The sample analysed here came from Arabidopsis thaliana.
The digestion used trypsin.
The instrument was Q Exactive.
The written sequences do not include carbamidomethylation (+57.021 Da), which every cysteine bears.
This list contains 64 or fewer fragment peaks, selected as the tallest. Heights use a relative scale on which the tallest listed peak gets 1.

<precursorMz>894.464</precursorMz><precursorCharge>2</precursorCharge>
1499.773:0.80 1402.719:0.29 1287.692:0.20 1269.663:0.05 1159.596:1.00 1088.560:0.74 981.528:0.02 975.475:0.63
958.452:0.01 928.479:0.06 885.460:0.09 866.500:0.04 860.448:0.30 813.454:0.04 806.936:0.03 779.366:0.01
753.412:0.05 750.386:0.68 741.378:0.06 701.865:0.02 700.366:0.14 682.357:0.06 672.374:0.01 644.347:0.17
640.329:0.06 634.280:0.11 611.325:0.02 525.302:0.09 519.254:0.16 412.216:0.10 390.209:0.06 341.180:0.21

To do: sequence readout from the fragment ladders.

The neutral mass is 1786.913 Da for the 2+ precursor at m/z 894.464.

y series (read from the C-terminus; start 19.018, water plus a proton):
y ion 390.209: +371.191 = an unassigned stretch
y ion 519.254: +129.045 = E
y ion 634.280: +115.026 = D
y ion 860.448: +226.168 = a mass that would fit L/I + L/I
y ion 975.475: +115.027 = D
y ion 1088.560: +113.085 = L/I
y ion 1159.596: +71.036 = A
y ion 1287.692: +128.096 = K
y ion 1402.719: +115.027 = D
y ion 1499.773: +97.054 = P
End of the y ladder to MH+: 288.15 = an unassigned stretch

Beginning at a proton (1.007), read the b ions from the N-terminus:
b ion 700.366: +699.359 = an unassigned stretch
b ion 813.454: +113.088 = L/I
b ion 928.479: +115.025 = D
b ion 1269.663: +341.184 = an unassigned stretch

So far the sequence reads <gap 288.15>PDKALD<gap 226.168>DE<gap 371.191>, with masses in place of the unread parts. I and L are not distinguished.

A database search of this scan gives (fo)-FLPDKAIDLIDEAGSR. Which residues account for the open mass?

(fo)-FL accounts for the 288.15 gap (calc. 288.147).
LI accounts for the 226.168 gap (calc. 226.168).
AGSR accounts for the 371.191 gap (calc. 371.192).
Its calculated mass is 1786.910 Da, and the precursor gives 1786.913.

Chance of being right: 90%
Ion assignments: 1159.60: y11; 1499.77: y14; 1088.56: y10; 750.39: y14(2+); 975.48: y9; 860.45: y8; 1402.72: y13; 341.18: PDK internal; 1287.69: y12; 644.35: y12(2+); 519.25: y5; 700.37: b6; 634.28: y6; 885.46: precursor-H2O(2+); 525.30: PDKAI internal; 741.38: y14-H2O(2+); 682.36: b6-H2O; 390.21: y4; 640.33: PDKAID internal; 928.48: b8; 1269.66: b11; 813.45: b7; 806.94: y15(2+); 701.87: y13(2+); 611.33: b5-H2O; 958.45: y9-NH3; 672.37: a6